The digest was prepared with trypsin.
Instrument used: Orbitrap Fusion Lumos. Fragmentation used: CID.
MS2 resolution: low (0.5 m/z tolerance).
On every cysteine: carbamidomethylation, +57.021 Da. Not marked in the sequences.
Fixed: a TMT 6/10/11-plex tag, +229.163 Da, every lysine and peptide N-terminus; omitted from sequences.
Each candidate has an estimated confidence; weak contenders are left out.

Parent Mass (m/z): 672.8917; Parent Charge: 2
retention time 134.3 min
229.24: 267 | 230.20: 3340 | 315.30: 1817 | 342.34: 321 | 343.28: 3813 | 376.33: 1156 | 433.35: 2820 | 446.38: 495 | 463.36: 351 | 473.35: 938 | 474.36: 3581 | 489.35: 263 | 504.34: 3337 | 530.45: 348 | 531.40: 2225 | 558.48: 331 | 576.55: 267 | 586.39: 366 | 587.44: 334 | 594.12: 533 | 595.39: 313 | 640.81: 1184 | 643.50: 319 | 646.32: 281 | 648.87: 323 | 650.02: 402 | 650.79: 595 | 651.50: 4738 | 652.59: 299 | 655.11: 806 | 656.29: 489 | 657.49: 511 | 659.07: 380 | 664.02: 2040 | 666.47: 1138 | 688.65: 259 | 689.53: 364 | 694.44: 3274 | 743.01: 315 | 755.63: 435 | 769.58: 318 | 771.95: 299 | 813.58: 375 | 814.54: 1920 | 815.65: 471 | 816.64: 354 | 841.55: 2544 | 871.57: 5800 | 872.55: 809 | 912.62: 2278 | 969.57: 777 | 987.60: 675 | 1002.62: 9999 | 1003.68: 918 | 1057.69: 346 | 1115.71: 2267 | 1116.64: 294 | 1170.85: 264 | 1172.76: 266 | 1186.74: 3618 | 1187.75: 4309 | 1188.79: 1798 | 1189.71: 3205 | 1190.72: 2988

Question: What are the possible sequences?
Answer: {"IMGYFAGK": "99%"}

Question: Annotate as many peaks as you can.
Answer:
a1	315.30
b1	343.28
y1	376.33
y2	433.35
a2	446.38
b2	474.36
y3	504.34
b3	531.40
y4	651.50
y4 isotope	652.59
parent-H2O(2+)	664.02
a4	666.47
b4	694.44
a5	813.58
y5	814.54
y5 isotope	815.65
b5	841.55
y6	871.57
y6 isotope	872.55
b6	912.62
b7	969.57
y7	1002.62
y7 isotope	1003.68